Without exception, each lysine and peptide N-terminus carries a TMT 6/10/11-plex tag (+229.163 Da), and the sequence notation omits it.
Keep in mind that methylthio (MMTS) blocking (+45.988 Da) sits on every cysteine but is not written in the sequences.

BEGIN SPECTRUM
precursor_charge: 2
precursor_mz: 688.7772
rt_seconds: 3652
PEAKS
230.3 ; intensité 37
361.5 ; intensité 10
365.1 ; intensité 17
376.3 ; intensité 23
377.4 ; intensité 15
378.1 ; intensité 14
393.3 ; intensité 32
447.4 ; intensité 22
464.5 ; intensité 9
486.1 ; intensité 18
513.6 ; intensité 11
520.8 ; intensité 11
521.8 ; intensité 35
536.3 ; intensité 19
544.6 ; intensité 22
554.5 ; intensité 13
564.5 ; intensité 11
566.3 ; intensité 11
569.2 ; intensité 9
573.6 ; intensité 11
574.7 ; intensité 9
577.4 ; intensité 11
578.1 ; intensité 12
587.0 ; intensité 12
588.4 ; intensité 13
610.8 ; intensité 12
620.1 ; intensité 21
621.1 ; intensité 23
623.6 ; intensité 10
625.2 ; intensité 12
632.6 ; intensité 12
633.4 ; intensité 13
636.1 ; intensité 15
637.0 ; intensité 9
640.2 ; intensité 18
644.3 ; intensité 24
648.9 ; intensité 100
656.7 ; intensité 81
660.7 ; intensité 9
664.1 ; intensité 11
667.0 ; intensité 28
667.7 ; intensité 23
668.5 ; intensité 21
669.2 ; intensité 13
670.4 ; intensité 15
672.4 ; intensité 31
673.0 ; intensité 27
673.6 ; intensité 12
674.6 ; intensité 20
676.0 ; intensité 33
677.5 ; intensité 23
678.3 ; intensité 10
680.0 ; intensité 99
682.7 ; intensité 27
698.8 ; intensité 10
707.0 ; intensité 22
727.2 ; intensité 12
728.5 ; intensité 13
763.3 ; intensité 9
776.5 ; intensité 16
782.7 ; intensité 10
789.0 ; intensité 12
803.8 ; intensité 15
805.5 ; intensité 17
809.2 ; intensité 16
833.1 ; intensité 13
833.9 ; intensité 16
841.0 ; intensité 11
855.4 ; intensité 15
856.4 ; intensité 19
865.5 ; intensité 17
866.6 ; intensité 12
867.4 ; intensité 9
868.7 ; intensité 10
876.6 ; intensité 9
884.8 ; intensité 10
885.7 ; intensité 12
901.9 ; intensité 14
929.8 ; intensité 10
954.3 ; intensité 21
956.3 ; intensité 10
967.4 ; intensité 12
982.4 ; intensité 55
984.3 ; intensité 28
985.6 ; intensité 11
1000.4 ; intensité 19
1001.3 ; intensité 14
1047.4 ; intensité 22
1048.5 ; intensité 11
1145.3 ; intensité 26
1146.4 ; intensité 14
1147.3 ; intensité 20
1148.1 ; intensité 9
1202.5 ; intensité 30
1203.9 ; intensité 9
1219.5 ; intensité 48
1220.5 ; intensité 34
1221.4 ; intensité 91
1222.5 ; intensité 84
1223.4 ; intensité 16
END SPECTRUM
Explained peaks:
  393.3 b_1
  670.4 b_3
  680.0 prec-18(2+)
  856.4 y_6
  982.4 b_5
  984.3 y_7
  1202.5 b_7
What it could be: {"YQCYCYGR": 0.99}
Mods: only the fixed ones
Elemental formula: C56[13C]4H86N13[15N]O15S4
Calculated monoisotopic mass: 1375.5384 Da
Precursor error: +1.0 ppm
Explained intensity: 13%
Source protein: Fibronectin (FN1, P02751)
Taxon: Homo sapiens
Observed mass: 1375.540 Da

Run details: Sample organism: Homo sapiens. Sample conditions: material: decellularised tumour scaffold; clinical group: myxoid liposarcoma. Proteins were cut into peptides with trypsin. Which instrument and fragmentation? Orbitrap Fusion and CID. Fragment m/z values are accurate only to about 0.5.